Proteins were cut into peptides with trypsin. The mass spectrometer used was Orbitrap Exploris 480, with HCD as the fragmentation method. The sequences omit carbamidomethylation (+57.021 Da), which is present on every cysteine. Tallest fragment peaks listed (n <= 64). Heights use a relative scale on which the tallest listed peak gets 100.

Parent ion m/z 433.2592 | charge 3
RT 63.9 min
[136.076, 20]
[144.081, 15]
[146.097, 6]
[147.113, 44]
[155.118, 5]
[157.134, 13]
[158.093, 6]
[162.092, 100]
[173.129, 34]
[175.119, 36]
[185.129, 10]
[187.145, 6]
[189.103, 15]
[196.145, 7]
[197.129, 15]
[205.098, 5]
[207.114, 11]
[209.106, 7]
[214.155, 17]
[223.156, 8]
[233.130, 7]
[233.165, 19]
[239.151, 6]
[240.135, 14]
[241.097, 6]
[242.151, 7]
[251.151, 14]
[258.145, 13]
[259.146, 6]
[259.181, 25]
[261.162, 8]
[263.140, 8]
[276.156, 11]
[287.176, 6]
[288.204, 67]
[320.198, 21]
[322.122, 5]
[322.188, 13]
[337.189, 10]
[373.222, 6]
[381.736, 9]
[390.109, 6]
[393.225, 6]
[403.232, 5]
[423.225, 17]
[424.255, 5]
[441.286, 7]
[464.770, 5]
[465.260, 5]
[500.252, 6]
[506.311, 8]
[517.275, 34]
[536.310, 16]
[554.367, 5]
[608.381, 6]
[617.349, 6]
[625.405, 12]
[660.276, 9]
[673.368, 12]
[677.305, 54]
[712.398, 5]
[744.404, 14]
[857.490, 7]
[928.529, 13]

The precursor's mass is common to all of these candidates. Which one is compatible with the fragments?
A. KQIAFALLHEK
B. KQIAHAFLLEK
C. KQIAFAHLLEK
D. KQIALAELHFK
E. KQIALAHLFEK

Pick E, KQIALAHLFEK.

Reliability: 99%
Explained peaks:
| m/z | ion |
|---|---|
| 147.113 | y1 |
| 239.151 | b2-H2O |
| 240.135 | b2-NH3 |
| 258.145 | y2-H2O |
| 276.156 | y2 |
| 322.188 | int(LAH) |
| 337.189 | y5++ |
| 373.222 | b7-NH3++ |
| 381.736 | b7++ |
| 393.225 | int(ALAH) |
| 423.225 | y3 |
| 424.255 | b4-NH3 |
| 441.286 | b4 |
| 464.770 | y8++ |
| 536.310 | y4 |
| 554.367 | b5 |
| 608.381 | b6-NH3 |
| 625.405 | b6 |
| 673.368 | y5 |
| 744.404 | y6 |
| 857.490 | y7 |
| 928.529 | y8 |